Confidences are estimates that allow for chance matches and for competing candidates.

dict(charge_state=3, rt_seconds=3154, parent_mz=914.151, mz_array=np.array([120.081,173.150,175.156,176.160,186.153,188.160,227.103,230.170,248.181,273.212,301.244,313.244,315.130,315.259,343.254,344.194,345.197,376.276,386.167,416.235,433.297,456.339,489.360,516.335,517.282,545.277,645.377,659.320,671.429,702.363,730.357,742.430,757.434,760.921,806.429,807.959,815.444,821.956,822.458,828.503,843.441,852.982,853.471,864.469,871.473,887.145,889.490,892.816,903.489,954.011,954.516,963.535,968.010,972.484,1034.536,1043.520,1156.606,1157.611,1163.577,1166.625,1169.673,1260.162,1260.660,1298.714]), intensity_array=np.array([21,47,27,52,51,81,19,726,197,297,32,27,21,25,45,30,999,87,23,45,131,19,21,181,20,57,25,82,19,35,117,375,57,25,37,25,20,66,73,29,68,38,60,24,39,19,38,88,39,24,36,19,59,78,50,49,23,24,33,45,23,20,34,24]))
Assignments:
y1	376.276
y2	433.297
y5	806.429
b1	345.197
b2	416.235
b3	545.277
b4	659.320
b5	730.357
b6	843.441
b7	972.484
b8	1043.520
b9	1156.606
b10^2	757.434
b11^2	821.956
b12^2	903.489
b13^2	968.010
y3-CH4SO	516.335
y4-CH4SO	645.377
y5-CH4SO	742.430
y6-CH4SO	871.473
y7-CH4SO	1034.536
y8-CH4SO	1163.577
a3	517.282
a5	702.363
a6	815.444
precursor-CH4SO^3	892.816
internal AEN	315.130
internal AENA	386.167
internal EALK[+229.1629]	671.429
cleaved tag	230.170
b11^2+i	822.458
b9+i	1157.611
Leading candidate: [+229.1629]-N[+0.9840]AENAIEALK[+229.1629]EYEPEM[+15.9949]GK[+229.1629] 0.90; [+229.1629]-N[+0.9840]AENAIEALK[+229.1629]EYEP[+15.9949]EMGK[+229.1629] 0.10
Modified residues: a TMT 6/10/11-plex tag on the N-terminus, deamidation on N1, a TMT 6/10/11-plex tag on K10, oxidation on M16 and a TMT 6/10/11-plex tag on K18; Bond coverage: 15 of 17; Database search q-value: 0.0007; Neutral mass: 2739.431 Da; Stretches of unproven order: P14-M16

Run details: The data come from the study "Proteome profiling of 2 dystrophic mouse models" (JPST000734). The sample is from Mus musculus. Experimental condition: strain: C57BL/6 background; material: tibialis anterior muscle; health: mixed: healthy and Duchenne muscular dystrophy models; time: 80 weeks of age; multiplexed genotypes: wild type, mdx, mdx52 (3 mice each); fraction: IEF fraction 21. Proteolytic enzyme: trypsin. Instrument = Q Exactive; fragmentation = HCD.